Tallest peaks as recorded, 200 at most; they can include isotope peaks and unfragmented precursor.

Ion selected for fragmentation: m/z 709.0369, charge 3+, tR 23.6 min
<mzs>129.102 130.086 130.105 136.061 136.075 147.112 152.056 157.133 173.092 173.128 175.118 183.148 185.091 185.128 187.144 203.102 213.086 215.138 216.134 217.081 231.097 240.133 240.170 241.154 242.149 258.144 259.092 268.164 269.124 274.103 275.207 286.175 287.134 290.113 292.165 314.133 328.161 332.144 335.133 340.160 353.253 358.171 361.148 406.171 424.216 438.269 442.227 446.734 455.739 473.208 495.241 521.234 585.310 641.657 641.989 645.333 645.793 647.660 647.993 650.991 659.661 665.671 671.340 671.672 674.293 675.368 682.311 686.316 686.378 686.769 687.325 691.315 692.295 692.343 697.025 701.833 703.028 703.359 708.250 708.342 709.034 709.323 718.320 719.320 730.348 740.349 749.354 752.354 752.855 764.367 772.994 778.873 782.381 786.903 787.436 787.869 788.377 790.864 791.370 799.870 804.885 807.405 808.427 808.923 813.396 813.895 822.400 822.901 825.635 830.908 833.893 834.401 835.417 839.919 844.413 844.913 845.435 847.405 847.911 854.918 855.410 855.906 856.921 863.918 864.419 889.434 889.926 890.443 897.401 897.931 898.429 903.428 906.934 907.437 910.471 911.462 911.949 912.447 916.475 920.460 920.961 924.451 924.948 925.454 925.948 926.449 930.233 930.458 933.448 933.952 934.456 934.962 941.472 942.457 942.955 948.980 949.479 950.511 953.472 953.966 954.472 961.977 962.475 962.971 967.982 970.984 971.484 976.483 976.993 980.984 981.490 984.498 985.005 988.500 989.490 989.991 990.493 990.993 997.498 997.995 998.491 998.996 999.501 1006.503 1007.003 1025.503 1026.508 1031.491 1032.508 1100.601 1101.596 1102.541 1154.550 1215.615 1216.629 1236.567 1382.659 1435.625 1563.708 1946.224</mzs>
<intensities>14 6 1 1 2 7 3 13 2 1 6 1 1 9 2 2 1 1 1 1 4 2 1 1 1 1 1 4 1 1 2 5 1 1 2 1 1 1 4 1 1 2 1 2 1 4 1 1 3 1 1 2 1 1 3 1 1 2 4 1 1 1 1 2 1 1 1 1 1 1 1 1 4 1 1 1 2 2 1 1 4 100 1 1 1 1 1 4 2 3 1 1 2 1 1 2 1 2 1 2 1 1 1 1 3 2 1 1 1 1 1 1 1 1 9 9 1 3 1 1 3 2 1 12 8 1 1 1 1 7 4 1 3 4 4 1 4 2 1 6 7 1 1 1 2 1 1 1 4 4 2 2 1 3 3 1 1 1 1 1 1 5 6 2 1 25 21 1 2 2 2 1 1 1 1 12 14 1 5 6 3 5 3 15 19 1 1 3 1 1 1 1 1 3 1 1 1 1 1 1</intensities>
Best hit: LATLTSRVEEDSNRDYKK
ID confidence: 0.99
Elemental formula: C89H149N27O33; Theoretical neutral mass: 2124.0811 Da; Mass error: +3.6 ppm; Intensity explained: 54%; Backbone bonds with an ion: 13 of 17; From protein: Protein phosphatase 1 regulatory subunit 12B (PPP1R12B, O60237); Residues: 867-884; Precursor neutral mass: 2124.089 Da; Residues whose order the peaks leave open: S6-R7, V8-E9, S12-R14
Ion assignments: 129.102 (y1-H2O+); 130.086 (y1-NH3+); 130.105 (y1-H2O+ isotope); 136.075 (imm Y); 147.112 (y1+); 157.133 (a2+); 173.092 (AT internal); 185.128 (b2+); 187.144 (TL-CO internal); 215.138 (TL internal); 231.097 (EE-CO internal); 259.092 (EE internal); 268.164 (b3-H2O+); 275.207 (y2+); 286.175 (b3+); 292.165 (YK internal); 438.269 (y3+); 446.734 (y7-H2O++); 455.739 (y7++); 473.208 (DSNR internal); 647.660 (y16+++); 647.993 (y16+++ isotope); 671.340 (y17+++); 671.672 (y17+++ isotope); 703.028 (prec-H2O+++); 703.359 (prec-H2O+++ isotope); 709.034 (prec+++); 786.903 (b14++); 804.885 (y13-NH3++); 813.396 (y13++); 813.895 (y13++ isotope); 844.413 (b15++); 844.913 (b15++ isotope); 854.918 (y14-H2O++); 855.410 (y14-NH3++); 855.906 (y14-NH3++ isotope); 863.918 (y14++); 864.419 (y14++ isotope); 910.471 (y7+); 911.462 (y15-H2O++); 911.949 (y15-NH3++); 912.447 (y15-NH3++ isotope); 920.460 (y15++); 920.961 (y15++ isotope); 925.948 (b16++); 926.449 (b16++ isotope); 961.977 (y16-H2O++); 962.475 (y16-H2O++ isotope); 962.971 (y16-H2O++ 2nd isotope); 970.984 (y16++); 971.484 (y16++ isotope); 980.984 (b17-H2O++); 981.490 (b17-H2O++ isotope); 989.991 (b17++); 990.493 (b17++ isotope); 990.993 (b17++ 2nd isotope); 997.498 (y17-H2O++); 997.995 (y17-H2O++ isotope); 998.491 (y17-H2O++ 2nd isotope); 998.996 (y17-H2O++ 3rd isotope); 1006.503 (y17++); 1007.003 (y17++ isotope); 1025.503 (y8+); 1026.508 (y8+ isotope); 1154.550 (y9+); 1215.615 (b11+); 1382.659 (y11+)

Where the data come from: Sample: Homo sapiens. The sample: clinical group: histologically normal; time: fetal; material: heart; extract: basic reversed-phase peptide fractionation; method: basic reversed-phase fractionation, LTQ Orbitrap Elite; fraction: 21. Digested with trypsin. MS2 fragmentation method: HCD.